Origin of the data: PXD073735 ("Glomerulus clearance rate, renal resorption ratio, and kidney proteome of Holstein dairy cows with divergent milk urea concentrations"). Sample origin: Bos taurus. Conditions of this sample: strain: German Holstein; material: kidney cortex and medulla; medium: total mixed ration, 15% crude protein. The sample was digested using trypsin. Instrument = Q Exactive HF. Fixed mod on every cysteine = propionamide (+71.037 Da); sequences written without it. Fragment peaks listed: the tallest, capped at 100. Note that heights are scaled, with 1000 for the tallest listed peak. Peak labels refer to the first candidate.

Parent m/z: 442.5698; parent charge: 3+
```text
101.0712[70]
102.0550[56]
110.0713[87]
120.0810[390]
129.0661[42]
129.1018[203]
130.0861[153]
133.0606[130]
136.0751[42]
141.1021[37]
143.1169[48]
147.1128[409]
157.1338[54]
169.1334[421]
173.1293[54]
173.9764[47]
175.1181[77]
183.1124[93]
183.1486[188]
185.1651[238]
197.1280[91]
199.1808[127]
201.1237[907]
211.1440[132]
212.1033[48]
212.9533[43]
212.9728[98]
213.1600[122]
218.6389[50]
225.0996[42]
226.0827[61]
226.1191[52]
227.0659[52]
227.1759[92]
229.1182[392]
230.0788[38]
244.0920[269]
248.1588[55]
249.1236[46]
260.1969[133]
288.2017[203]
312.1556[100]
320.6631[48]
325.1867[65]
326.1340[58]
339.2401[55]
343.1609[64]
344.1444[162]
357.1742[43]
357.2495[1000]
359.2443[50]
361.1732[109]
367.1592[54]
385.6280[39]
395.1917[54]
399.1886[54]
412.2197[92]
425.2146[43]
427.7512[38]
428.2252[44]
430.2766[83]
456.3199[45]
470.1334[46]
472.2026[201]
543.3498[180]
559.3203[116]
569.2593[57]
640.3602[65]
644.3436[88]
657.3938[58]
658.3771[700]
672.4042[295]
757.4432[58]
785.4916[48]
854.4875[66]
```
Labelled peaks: y3 357.2495, a2 201.1237, y6 658.3771, internal-PV-CO 169.1334, y1 147.1128, b2 229.1182, internal-DQ 244.0920, y1-H2O 129.1018, b4 472.2026, internal-PL-CO 183.1486, y5 543.3498, b3 344.1444, y1-NH3 130.0861, y2 260.1969, internal-PL 211.1440, internal-PVD 312.1556, internal-PV 197.1280, imm. Q 101.0712, y8 854.4875, internal-QPV 325.1867, y6-H2O 640.3602, y7 757.4432, b3-H2O 326.1340, b5 569.2593, y3-H2O 339.2401, internal-PVDS 399.1886, internal-QP 226.1191, y4 456.3199, internal-LDQ 357.1742, y8^2+ 427.7512
Proposed peptide: DLDQPVDSVPLK, near certain
Calculated monoisotopic mass: 1324.6874 Da | Precursor error: +0.1 ppm | Bond coverage: 10 of 11 | Protein match: Cadherin-16 (CDH16, Q5E9G7) | Species: Bos taurus
Likely co-fragmented peptide: VLLEAAIR (2+), giving y1 175.1181, b2 213.1600, y2 288.2017, y4 430.2766, y5 559.3203, y6 672.4042, y7 785.4916